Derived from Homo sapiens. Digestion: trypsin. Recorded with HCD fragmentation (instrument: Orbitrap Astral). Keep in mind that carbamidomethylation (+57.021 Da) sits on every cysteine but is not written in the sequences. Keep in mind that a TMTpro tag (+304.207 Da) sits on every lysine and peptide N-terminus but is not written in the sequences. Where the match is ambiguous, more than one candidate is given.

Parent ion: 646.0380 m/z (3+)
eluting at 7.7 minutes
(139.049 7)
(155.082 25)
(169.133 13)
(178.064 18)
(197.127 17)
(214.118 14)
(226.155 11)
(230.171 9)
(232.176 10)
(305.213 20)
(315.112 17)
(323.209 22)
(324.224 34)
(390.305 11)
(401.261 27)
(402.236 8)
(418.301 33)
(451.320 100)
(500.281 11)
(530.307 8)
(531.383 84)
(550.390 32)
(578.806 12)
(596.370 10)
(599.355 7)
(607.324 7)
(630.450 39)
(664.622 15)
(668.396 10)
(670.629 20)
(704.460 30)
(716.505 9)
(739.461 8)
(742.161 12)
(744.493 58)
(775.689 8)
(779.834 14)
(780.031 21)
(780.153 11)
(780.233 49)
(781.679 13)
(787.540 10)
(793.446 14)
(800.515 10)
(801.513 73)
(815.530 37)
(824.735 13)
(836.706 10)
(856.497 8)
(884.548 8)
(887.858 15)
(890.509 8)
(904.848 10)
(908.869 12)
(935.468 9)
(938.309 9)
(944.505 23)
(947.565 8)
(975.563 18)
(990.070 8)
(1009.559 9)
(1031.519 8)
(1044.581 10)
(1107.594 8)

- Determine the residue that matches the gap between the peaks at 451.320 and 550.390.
  A residue mass of 99.068, that of valine (V), matches the observed gap of 99.070.

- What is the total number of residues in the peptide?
  12 residues long.

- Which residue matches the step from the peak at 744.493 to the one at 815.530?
  Here the gap is 71.037, a match for alanine (A) with its residue mass of 71.037.

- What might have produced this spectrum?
  ILVNACCPGPVK (prob. 99%)

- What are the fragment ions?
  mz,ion
451.320,y1
550.390,y2
324.224,y3(2+)
704.460,y4
801.513,y5
401.261,y5(2+)
418.301,b1
531.383,b2
630.450,b3
744.493,b4
815.530,b5
975.563,b6
390.305,a1
787.540,a5
947.565,a6
155.082,int(PG)
169.133,int(PV-28)
197.127,int(PV)
214.118,int(VN)
315.112,int(CPG)
305.213,intact tag

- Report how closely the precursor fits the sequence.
  The theoretical m/z is 646.0383, which gives an error of -0.5 ppm.

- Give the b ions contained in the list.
  b1, b2, b3, b4, b5 and b6.

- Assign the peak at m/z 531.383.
  That peak, m/z 531.383, is b2: the first 2 residues (IL), charge 1+.